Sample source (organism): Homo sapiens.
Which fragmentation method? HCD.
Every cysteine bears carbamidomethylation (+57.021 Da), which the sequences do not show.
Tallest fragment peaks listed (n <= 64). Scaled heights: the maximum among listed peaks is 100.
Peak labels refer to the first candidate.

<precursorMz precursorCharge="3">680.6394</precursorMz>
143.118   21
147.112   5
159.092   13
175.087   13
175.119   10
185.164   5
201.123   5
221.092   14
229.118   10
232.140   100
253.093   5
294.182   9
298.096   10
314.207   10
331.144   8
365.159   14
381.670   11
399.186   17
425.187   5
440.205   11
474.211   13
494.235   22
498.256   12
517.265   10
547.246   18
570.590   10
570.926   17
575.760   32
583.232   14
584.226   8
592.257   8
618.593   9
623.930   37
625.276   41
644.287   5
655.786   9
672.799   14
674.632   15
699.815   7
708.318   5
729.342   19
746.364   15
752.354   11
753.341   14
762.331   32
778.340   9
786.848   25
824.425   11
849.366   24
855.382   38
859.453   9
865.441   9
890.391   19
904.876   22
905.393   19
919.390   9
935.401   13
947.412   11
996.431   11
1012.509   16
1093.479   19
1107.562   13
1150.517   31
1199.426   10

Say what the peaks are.
a2 at 143.12 | y1 at 175.12 | int DL-28 at 201.12 | int DL at 229.12 | y2 at 232.14 | int HD at 253.09 | int CH at 298.10 | b3 at 331.14 | y6^2 at 381.67 | y7^2 at 425.19 | b9^2 at 474.21 | y4 at 494.24 | y9^2 at 547.25 | y15^3 at 570.59 | y15^3 isotope at 570.93 | y10^2 at 575.76 | b5 at 583.23 | y16^3 at 623.93 | y5 at 625.28 | y11^2 at 644.29 | y12^2 at 672.80 | prec-18^3 at 674.63 | b13^2 at 708.32 | y13^2 at 729.34 | b7 at 753.34 | y6 at 762.33 | y14-17^2 at 778.34 | y14^2 at 786.85 | y7 at 849.37 | y15^2 at 855.38 | b8 at 890.39 | b16^2 at 904.88 | y16^2 at 935.40 | b9 at 947.41 | y8 at 996.43 | y9 at 1093.48 | y10 at 1150.52

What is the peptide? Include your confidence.
* GLCHDLGHGPFSHMFDGR 0.99